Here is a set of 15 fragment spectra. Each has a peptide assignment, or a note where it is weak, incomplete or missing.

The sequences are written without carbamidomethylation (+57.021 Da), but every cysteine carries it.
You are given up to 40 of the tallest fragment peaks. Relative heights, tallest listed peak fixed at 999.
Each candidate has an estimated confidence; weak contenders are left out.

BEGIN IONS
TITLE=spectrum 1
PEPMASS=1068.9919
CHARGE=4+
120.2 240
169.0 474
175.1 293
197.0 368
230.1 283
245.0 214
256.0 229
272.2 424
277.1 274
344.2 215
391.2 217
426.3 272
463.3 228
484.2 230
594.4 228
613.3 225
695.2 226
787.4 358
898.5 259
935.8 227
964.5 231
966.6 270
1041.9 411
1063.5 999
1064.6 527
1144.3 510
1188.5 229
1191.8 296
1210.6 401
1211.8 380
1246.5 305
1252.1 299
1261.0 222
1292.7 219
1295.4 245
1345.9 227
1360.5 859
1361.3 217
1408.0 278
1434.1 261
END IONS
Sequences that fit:
1. GDEADDERSELVSEGRPVETDSESEFPVFPSALTSGQFR at M+1 (highly likely)
Peaks accounted for:
| m/z | ion |
|---|---|
| 175.1 | y_1 |
| 594.4 | y_5 |
| 695.2 | y_6 |
| 966.6 | y_9 |
| 484.2 | y_9(2+) |
| 1063.5 | y_10 |
| 1210.6 | y_11 |
| 1144.3 | b_21(2+) |
| 1252.1 | b_23(2+) |
| 1295.4 | b_24(2+) |
| 1360.5 | b_25(2+) |
| 1434.1 | b_26(2+) |
| 1292.7 | y_12-NH3 |
| 120.2 | imm F |
| 1064.6 | y_10 M+1 |
| 1211.8 | y_11 M+1 |

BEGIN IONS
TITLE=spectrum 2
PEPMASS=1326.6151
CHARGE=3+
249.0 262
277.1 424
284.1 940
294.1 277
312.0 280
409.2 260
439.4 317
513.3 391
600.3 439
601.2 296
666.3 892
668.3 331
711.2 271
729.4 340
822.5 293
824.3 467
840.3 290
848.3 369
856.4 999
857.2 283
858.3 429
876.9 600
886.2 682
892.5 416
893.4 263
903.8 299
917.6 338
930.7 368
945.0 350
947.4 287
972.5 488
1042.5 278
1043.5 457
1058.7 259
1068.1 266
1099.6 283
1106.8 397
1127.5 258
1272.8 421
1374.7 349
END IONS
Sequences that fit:
1. EKEAPEPLVEEGSQGPEGESQPWLTDDADQQ(+0.98)SPLQR (more likely than not)
2. EKEAPEPLVEEGSQGPEGESQPWLTDDADQ(+0.98)QSPLQR (less likely)
Peaks accounted for, taking the likeliest candidate:
| m/z | ion |
|---|---|
| 513.3 | y_4 |
| 600.3 | y_5 |
| 729.4 | y_6 |
| 972.5 | y_8 |
| 1043.5 | y_9 |
| 1374.7 | y_12 |
| 886.2 | y_15(2+) |
| 903.8 | b_17(2+) |
| 666.3 | b_6-H2O |

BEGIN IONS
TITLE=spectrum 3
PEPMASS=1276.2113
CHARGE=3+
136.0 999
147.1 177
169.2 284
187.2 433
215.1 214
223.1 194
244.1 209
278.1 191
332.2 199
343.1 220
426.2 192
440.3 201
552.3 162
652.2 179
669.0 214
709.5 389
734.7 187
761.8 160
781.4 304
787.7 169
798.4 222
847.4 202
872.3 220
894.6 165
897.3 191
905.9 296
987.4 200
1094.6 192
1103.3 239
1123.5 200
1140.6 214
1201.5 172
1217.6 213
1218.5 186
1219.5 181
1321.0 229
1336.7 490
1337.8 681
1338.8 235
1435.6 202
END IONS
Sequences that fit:
1. TLLDHEYDDDSEYNVDSYSMPVNEVDKELS(+79.97)PK (highly likely)
Peaks accounted for:
| m/z | ion |
|---|---|
| 147.1 | y_1 |
| 244.1 | y_2 |
| 781.4 | y_6 |
| 1337.8 | y_11 |
| 215.1 | b_2 |
| 709.5 | b_6 |
| 872.3 | b_7 |
| 987.4 | b_8 |
| 1217.6 | b_10 |
| 426.2 | y_4-H3PO4 |
| 278.1 | y_5-H3PO4(2+) |
| 798.4 | y_7-H3PO4 |
| 1140.6 | y_10-H3PO4 |
| 1336.7 | y_12-H3PO4 |
| 669.0 | y_12-H3PO4(2+) |
| 734.7 | y_13-H3PO4(2+) |
| 187.2 | a_2 |
| 136.0 | imm Y |
| 1218.5 | b_10 M+1 |
| 1338.8 | y_11 M+1 |

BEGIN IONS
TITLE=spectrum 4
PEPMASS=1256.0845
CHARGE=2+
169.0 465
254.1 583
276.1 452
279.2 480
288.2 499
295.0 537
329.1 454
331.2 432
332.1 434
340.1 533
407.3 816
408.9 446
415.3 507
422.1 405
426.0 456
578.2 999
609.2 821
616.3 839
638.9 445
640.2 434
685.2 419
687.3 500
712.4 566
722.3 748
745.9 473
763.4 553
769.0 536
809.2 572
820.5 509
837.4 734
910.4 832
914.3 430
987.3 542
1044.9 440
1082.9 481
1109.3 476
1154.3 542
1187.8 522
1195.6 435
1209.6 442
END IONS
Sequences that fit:
1. EDSLSDSSQQLQVEELLMAMEK at M+1 (about even)
Peaks accounted for:
| m/z | ion |
|---|---|
| 276.1 | y_2 |
| 407.3 | y_3 |
| 609.2 | y_5 |
| 722.3 | y_6 |
| 332.1 | b_3 |

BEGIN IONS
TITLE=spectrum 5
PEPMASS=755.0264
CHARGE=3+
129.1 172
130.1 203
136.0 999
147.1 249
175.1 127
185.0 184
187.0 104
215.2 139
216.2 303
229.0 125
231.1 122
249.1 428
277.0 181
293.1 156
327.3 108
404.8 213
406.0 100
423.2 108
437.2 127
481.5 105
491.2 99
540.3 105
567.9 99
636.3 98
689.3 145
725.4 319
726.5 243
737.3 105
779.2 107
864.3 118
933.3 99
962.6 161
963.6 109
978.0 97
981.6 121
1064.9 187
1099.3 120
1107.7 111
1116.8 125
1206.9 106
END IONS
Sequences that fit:
1. SQEYLLDEGPAPGT(+79.97)PPKEVR (highly likely)
Peaks accounted for:
| m/z | ion |
|---|---|
| 175.1 | y_1 |
| 725.4 | y_6 |
| 216.2 | b_2 |
| 962.6 | y_9-H3PO4 |
| 327.3 | b_3-H2O |
| 491.2 | b_4-NH3 |
| 136.0 | imm Y |

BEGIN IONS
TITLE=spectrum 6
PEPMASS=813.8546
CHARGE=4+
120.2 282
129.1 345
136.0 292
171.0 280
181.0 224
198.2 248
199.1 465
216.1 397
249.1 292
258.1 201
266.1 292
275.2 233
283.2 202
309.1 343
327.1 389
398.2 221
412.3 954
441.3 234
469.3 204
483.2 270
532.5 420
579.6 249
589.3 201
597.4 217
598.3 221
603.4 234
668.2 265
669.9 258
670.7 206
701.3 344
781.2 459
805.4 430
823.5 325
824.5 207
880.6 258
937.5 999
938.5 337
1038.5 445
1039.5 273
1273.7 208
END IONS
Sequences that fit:
1. TNSDSALHQSTMT(+79.97)PTQAESFTGGPQDAHQK (about even)
2. TNSDSALHQSTMTPT(+79.97)QAESFTGGPQDAHQK (less likely)
3. TNSDSALHQS(+79.97)TMTPTQAESFTGGPQDAHQK (less likely)
4. TNSDSALHQST(+79.97)MTPTQAESFTGGPQDAHQK (less likely)
Peaks accounted for, taking the likeliest candidate:
| m/z | ion |
|---|---|
| 275.2 | y_2 |
| 412.3 | y_3 |
| 483.2 | y_4 |
| 598.3 | y_5 |
| 823.5 | y_7 |
| 880.6 | y_8 |
| 937.5 | y_9 |
| 469.3 | y_9(2+) |
| 1038.5 | y_10 |
| 701.3 | y_13(2+) |
| 216.1 | b_2 |
| 1273.7 | b_12 |
| 129.1 | y_1-H2O |
| 258.1 | y_2-NH3 |
| 198.2 | b_2-H2O |
| 199.1 | b_2-NH3 |
| 120.2 | imm F |
| 824.5 | y_7 M+1 |
| 938.5 | y_9 M+1 |
| 1039.5 | y_10 M+1 |

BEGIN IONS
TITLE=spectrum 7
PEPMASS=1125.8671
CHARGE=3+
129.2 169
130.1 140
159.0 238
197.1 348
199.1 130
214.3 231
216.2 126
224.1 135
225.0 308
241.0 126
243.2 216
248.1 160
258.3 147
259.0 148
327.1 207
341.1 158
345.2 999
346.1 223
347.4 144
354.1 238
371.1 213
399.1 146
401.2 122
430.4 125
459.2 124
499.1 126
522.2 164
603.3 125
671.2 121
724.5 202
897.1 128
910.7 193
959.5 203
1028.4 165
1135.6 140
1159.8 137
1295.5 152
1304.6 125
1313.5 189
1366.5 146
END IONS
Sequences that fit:
1. QLEEQSAAASEEALFPFCREPSYFEIPTK at M+1 (highly likely)
Peaks accounted for:
| m/z | ion |
|---|---|
| 248.1 | y_2 |
| 345.2 | y_3 |
| 1366.5 | y_11 |
| 959.5 | y_15(2+) |
| 1295.5 | y_22(2+) |
| 371.1 | b_3 |
| 327.1 | y_3-H2O |
| 224.1 | b_2-H2O |
| 225.0 | b_2-NH3 |
| 354.1 | b_3-NH3 |

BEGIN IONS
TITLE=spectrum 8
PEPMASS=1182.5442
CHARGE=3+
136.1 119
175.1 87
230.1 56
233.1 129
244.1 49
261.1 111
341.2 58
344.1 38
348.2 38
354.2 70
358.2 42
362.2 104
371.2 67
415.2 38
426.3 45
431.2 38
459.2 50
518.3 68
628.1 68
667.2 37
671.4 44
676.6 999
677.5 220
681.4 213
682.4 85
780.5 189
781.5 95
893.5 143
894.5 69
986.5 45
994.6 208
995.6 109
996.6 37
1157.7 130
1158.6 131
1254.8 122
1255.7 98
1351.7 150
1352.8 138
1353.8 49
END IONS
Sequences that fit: not identified

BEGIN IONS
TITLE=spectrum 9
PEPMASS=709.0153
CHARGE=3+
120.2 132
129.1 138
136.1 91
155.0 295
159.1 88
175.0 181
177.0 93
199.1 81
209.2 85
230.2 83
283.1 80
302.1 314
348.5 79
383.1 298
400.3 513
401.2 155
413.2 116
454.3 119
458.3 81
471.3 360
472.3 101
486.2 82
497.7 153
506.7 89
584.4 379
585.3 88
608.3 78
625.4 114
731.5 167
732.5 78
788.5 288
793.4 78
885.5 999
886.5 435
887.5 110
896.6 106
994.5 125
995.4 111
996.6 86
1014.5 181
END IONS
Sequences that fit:
1. KTS(+79.97)LDVSNSVEPGFLAPGAR (more likely than not)
2. KT(+79.97)SLDVSNSVEPGFLAPGAR (less likely)
3. KTSLDVS(+79.97)NSVEPGFLAPGAR (less likely)
Peaks accounted for, taking the likeliest candidate:
| m/z | ion |
|---|---|
| 175.0 | y_1 |
| 400.3 | y_4 |
| 471.3 | y_5 |
| 584.4 | y_6 |
| 731.5 | y_7 |
| 788.5 | y_8 |
| 885.5 | y_9 |
| 1014.5 | y_10 |
| 230.2 | b_2 |
| 199.1 | b_3(2+) |
| 625.4 | b_5 |
| 506.7 | b_9(2+) |
| 383.1 | y_4-NH3 |
| 608.3 | b_5-NH3 |
| 793.4 | b_7-H2O |
| 994.5 | b_9-H2O |
| 454.3 | y_5-NH3 or b_8-H2O(2+) |
| 401.2 | y_4 M+1 |
| 472.3 | y_5 M+1 |
| 585.3 | y_6 M+1 |
| 732.5 | y_7 M+1 |
| 886.5 | y_9 M+1 |

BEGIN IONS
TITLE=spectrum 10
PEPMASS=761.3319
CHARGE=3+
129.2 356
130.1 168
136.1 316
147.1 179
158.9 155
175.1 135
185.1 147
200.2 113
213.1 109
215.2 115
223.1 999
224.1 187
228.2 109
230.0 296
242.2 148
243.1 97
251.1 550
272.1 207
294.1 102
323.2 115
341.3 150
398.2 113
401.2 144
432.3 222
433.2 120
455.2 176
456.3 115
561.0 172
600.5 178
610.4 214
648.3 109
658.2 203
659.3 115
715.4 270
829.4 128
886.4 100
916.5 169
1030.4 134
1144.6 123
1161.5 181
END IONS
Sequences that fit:
1. SYVPGSVNCGVMNSNGPECPR at M+1 (almost certain)
Peaks accounted for:
| m/z | ion |
|---|---|
| 175.1 | y_1 |
| 272.1 | y_2 |
| 432.3 | y_3 |
| 658.2 | y_5 |
| 715.4 | y_6 |
| 829.4 | y_7 |
| 916.5 | y_8 |
| 1030.4 | y_9 |
| 1161.5 | y_10 |
| 251.1 | b_2 |
| 561.0 | b_11(2+) |
| 223.1 | a_2 |
| 136.1 | imm Y |

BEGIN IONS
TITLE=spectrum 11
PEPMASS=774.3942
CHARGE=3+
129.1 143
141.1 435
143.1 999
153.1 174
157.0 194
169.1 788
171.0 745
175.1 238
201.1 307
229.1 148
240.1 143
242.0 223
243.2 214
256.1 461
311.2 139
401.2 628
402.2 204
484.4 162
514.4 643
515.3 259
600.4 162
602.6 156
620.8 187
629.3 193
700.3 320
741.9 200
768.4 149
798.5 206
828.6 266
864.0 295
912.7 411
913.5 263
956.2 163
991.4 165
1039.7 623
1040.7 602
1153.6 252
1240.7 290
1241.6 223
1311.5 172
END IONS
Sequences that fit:
1. GIAPASPMLGNASNPNKADIPER at M+1 (highly likely)
Peaks accounted for:
| m/z | ion |
|---|---|
| 175.1 | y_1 |
| 401.2 | y_3 |
| 201.1 | y_3(2+) |
| 514.4 | y_4 |
| 629.3 | y_5 |
| 700.3 | y_6 |
| 828.6 | y_7 |
| 1039.7 | y_9 |
| 1153.6 | y_10 |
| 1240.7 | y_11 |
| 620.8 | y_11(2+) |
| 1311.5 | y_12 |
| 741.9 | y_14(2+) |
| 798.5 | y_15(2+) |
| 864.0 | y_16(2+) |
| 912.7 | y_17(2+) |
| 956.2 | y_18(2+) |
| 171.0 | b_2 |
| 242.0 | b_3 |
| 157.0 | y_1-H2O |
| 153.1 | b_2-H2O |
| 143.1 | a_2 |
| 311.2 | a_4 |
| 991.4 | y_19(2+) or b_11-H2O |
| 768.4 | parent-H2O(3+) |
| 402.2 | y_3 M+1 |
| 515.3 | y_4 M+1 |
| 1241.6 | y_11 M+1 |

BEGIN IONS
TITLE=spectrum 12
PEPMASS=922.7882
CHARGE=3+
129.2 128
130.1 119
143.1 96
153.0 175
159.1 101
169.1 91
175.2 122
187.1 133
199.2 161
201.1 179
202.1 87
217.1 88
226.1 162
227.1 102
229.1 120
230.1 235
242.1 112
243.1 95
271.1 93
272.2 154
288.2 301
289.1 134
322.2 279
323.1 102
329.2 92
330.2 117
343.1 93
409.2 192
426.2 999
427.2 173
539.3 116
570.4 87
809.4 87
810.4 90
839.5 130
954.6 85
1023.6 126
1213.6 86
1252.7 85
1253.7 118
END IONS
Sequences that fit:
1. LQSEAGSGILAPAGMGLEEDGLQDPGPR at M+1 (highly likely)
Peaks accounted for:
| m/z | ion |
|---|---|
| 175.2 | y_1 |
| 272.2 | y_2 |
| 426.2 | y_4 |
| 271.1 | y_5(2+) |
| 839.5 | y_8 |
| 954.6 | y_9 |
| 242.1 | b_2 |
| 1252.7 | b_14 |
| 409.2 | y_4-NH3 |
| 1253.7 | y_26-H2O(2+) |
| 329.2 | y_3 or b_3 |
| 427.2 | y_4 M+1 |

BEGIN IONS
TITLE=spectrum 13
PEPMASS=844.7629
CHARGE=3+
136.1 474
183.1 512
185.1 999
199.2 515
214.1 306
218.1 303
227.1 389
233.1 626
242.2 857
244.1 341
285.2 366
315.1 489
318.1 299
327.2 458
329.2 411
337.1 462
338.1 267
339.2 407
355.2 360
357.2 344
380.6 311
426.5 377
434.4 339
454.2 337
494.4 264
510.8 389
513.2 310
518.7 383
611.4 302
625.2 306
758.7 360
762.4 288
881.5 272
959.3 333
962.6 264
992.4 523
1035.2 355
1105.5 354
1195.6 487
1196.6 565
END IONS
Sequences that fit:
1. EMPGSLVNGLQPLPAHQENGFPAK at M+1 (more likely than not)
2. EMPGSLVN(+0.98)GLQPLPAHQENGFPAK (less likely)
Peaks accounted for, taking the likeliest candidate:
| m/z | ion |
|---|---|
| 218.1 | y_2 |
| 315.1 | y_3 |
| 762.4 | y_7 |
| 1195.6 | y_11 |
| 959.3 | y_18(2+) |
| 233.1 | a_2 |

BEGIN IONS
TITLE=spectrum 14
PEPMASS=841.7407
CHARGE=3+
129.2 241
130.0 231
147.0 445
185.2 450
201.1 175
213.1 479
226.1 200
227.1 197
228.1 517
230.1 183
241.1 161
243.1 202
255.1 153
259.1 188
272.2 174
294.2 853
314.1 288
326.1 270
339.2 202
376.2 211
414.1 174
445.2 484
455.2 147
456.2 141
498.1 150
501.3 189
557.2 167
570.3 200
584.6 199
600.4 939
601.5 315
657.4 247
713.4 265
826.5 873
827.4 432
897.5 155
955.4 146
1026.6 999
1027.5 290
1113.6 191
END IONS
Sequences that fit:
1. VQVKEEPVEEAEEEAPEVSAAPR at M+1 (highly likely)
Peaks accounted for:
| m/z | ion |
|---|---|
| 272.2 | y_2 |
| 501.3 | y_5 |
| 600.4 | y_6 |
| 826.5 | y_8 |
| 897.5 | y_9 |
| 1026.6 | y_10 |
| 713.4 | b_6 |
| 584.6 | b_10(2+) |
| 255.1 | y_2-NH3 |
| 326.1 | y_3-NH3 |
| 228.1 | b_2 or b_4(2+) |
| 414.1 | y_4 or y_8(2+) |
| 455.2 | b_4 or b_8(2+) |
| 601.5 | y_6 M+1 |
| 827.4 | y_8 M+1 |
| 1027.5 | y_10 M+1 |

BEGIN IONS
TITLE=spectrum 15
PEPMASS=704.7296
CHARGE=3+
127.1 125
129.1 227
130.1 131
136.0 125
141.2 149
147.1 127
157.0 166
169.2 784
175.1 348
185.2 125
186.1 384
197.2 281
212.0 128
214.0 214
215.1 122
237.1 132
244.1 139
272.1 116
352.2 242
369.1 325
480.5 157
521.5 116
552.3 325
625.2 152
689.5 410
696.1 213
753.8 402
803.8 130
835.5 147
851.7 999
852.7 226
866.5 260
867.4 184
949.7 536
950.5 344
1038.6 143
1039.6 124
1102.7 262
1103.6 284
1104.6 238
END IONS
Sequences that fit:
1. NVPVPVQEATQQRPVVPPR at M+1 (highly likely)
Peaks accounted for:
| m/z | ion |
|---|---|
| 175.1 | y_1 |
| 272.1 | y_2 |
| 369.1 | y_3 |
| 185.2 | y_3(2+) |
| 625.2 | y_11(2+) |
| 689.5 | y_12(2+) |
| 753.8 | y_13(2+) |
| 851.7 | y_15(2+) |
| 949.7 | y_17(2+) |
| 214.0 | b_2 |
| 157.0 | y_1-H2O |
| 352.2 | y_3-NH3 |
| 186.1 | a_2 |

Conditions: The sample under study is from Rattus norvegicus. Protease: trypsin. Instrument: Orbitrap Fusion. Fragment masses are of low resolution, good to about 0.5 m/z.